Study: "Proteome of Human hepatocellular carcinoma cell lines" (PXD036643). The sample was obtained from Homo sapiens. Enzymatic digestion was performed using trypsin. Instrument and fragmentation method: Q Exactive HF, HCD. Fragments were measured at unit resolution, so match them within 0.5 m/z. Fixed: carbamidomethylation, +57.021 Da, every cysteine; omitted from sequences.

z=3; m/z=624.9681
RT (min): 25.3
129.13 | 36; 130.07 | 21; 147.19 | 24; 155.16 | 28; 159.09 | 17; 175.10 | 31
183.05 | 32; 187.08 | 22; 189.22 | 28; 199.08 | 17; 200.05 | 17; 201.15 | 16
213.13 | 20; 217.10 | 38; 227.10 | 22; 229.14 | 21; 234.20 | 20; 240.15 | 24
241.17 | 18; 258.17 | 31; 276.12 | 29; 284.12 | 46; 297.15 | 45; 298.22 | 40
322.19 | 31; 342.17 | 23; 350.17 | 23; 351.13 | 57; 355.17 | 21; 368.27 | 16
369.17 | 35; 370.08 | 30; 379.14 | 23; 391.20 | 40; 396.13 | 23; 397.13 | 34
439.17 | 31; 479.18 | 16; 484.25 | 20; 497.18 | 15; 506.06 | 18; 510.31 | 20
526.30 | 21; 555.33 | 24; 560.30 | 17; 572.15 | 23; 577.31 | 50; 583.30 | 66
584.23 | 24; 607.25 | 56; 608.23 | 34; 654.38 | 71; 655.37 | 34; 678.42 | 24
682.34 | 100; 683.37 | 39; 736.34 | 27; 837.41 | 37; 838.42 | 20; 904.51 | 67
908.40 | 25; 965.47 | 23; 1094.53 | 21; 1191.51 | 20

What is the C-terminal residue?
Residue: arginine (R).

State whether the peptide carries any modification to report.
None to report.

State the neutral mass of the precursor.
Evaluating 3 × (m/z − 1.00728) gives 1871.882 Da.

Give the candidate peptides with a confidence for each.
  RPETVVPGEATETDSER (0.99)

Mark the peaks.
129.13 a(1) | 175.10 y(1) | 342.17 b(6)++ | 355.17 a(3) | 391.20 y(3) | 484.25 b(4) | 506.06 y(4) | 555.33 a(5) | 560.30 b(11)-H2O++ | 583.30 b(5) | 584.23 b(5) M+1 | 607.25 y(5) | 682.34 b(6) | 683.37 b(6) M+1 | 736.34 y(6) | 837.41 y(7) | 838.42 y(7) M+1 | 908.40 y(8) | 965.47 b(9) | 1094.53 y(10) | 1191.51 y(11)

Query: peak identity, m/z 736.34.
m/z 736.34 is identified as y(6), representing the last 6 residues (ETDSER), charge 1+.